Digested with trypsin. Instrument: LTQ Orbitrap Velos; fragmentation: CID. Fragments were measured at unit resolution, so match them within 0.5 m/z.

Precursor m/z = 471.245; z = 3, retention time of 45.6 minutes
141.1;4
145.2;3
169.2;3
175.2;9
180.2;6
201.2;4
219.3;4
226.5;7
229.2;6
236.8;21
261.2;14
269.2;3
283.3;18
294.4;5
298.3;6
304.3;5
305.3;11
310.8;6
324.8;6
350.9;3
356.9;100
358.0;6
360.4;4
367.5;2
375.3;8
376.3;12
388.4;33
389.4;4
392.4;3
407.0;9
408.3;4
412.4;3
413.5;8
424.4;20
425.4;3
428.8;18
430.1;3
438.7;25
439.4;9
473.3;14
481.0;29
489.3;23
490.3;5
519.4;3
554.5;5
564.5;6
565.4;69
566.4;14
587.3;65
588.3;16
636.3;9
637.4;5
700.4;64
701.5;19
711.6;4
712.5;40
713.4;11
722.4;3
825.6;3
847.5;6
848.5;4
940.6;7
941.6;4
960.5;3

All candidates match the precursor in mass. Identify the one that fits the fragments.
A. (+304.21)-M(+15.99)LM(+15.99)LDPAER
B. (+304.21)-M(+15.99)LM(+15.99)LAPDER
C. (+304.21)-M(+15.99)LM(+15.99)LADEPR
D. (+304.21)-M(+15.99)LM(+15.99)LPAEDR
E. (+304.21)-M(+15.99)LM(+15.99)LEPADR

(A)
Matched b and y ions stand at 16 for A, 13 for B, 13 for C, 14 for D and 14 for E.

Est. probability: 0.99
Annotation:
* 175.2 = y1
* 236.8 = y4^2+
* 283.3 = b2^2+
* 294.4 = y5^2+
* 304.3 = y2
* 350.9 = y6^2+
* 356.9 = b3^2+
* 375.3 = y3
* 424.4 = y7^2+
* 481.0 = y8^2+
* 519.4 = b6^2+
* 565.4 = b2
* 566.4 = b2 isotope
* 587.3 = y5
* 588.3 = y5 isotope
* 700.4 = y6
* 701.5 = y6 isotope
* 712.5 = b3
* 713.4 = b3 isotope
* 825.6 = b4
* 847.5 = y7
* 848.5 = y7 isotope
* 940.6 = b5
* 941.6 = b5 isotope
* 960.5 = y8